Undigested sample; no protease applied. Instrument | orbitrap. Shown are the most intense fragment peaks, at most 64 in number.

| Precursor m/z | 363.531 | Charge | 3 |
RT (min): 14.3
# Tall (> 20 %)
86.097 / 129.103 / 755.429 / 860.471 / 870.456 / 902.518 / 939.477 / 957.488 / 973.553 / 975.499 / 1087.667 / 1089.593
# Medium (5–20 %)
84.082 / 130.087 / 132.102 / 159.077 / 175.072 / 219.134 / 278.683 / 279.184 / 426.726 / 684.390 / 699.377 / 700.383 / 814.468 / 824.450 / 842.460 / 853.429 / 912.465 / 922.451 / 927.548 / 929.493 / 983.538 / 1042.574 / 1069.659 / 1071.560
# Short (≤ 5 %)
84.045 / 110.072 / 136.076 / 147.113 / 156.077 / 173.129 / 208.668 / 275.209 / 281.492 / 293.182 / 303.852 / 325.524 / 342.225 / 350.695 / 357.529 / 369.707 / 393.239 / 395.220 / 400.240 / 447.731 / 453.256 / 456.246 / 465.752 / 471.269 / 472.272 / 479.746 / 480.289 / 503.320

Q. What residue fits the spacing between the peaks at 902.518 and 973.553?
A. Measured gap 71.035 versus residue mass 71.037: a match to alanine (A).

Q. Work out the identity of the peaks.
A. [(132.102, "y1 +L"), (219.134, "y2 +S"), (902.518, "y7"), (973.553, "y8 +A"), (471.269, "b4"), (755.429, "b6 +RQ"), (870.456, "b7 +D"), (957.488, "b8 +S"), (453.256, "b4-H2O"), (369.707, "b6-NH3^2+"), (853.429, "b7-NH3"), (426.726, "b7-H2O^2+"), (939.477, "b8-H2O"), (159.077, "a2"), (842.460, "a7"), (929.493, "a8"), (357.529, "p-H2O^3+"), (84.045, "immonium Q-NH3"), (84.082, "immonium K-NH3"), (86.097, "immonium L/I")]

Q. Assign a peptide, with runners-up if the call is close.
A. DAKRRQDSL, near certain